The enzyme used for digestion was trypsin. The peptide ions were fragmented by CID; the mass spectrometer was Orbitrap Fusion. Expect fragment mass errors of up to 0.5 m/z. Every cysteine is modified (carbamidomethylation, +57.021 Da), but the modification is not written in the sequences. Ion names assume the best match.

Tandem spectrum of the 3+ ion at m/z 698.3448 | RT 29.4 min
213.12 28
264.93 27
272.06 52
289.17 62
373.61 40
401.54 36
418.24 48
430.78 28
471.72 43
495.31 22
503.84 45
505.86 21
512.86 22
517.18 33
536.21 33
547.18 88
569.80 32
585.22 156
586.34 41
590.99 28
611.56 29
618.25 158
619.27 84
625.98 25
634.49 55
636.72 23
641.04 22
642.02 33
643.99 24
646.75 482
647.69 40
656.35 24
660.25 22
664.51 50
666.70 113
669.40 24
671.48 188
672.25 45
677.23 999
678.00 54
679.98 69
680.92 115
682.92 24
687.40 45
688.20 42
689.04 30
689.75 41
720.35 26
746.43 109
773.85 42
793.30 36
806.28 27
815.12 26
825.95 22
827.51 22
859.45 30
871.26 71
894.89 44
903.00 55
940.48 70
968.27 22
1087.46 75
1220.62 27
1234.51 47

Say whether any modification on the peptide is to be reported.
Yes. Modification entry: oxidation on M11.

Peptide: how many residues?
18 residues.

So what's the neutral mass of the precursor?
The expression (m/z − 1.00728) × 3 evaluates to 2092.013 Da.

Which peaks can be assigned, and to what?
y2 +NR 289.17 | y3 +E 418.24 | y4 +E 547.18 | y5 +A 618.25 | y6 +K 746.43 | y7 +L 859.45 | y17^3+ 646.75 | b5 585.22 | b10 1087.46 | b11 +M[Oxidation] 1234.51 | b14^2+ +LKA 773.85 | y11-H2O^2+ 666.70 | b5 13C 586.34 | y5 13C 619.27

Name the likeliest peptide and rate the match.
* RDEAITGQSEM[Oxidation]LKAEENR (confidence 95%)
* REEAVTGQSEM[Oxidation]LKAEENR (confidence 5%)